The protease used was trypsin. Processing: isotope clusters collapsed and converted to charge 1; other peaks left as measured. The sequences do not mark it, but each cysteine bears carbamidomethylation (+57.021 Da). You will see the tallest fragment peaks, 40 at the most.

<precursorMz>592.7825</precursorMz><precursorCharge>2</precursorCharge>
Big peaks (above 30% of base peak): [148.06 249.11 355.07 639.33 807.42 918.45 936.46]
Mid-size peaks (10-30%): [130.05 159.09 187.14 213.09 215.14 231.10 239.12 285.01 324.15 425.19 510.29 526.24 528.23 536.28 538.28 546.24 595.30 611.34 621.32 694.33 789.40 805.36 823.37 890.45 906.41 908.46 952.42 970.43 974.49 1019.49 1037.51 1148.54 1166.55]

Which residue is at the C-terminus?
Glutamate, E.

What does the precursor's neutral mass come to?
Applying (m/z − 1.00728) × 2 yields 1183.550 Da.

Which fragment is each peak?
{"249.11": "y2", "639.33": "b5", "148.06": "y1", "936.46": "b8", "918.45": "b8-H2O", "807.42": "b7", "231.10": "y2-H2O", "538.28": "b4", "425.19": "int(TWH)", "621.32": "b5-H2O", "187.14": "a2", "1019.49": "b9-H2O", "908.46": "a8", "789.40": "b7-H2O", "510.29": "a4", "130.05": "y1-H2O", "526.24": "int(TWHT)", "159.09": "immonium W", "546.24": "y5", "215.14": "b2", "324.15": "int(WH)", "952.42": "y8-H2O", "970.43": "y8", "528.23": "y5-H2O", "1037.51": "b9"}

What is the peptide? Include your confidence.
LTWHTPAETE
Posterior probability: 99%
Close rivals: none close

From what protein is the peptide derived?
Chromobox protein homolog 5-like (LOC113501551, A0A7E5WD08, Trichoplusia ni), residues 182 to 191.

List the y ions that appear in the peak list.
y1, y2, y5 and y8.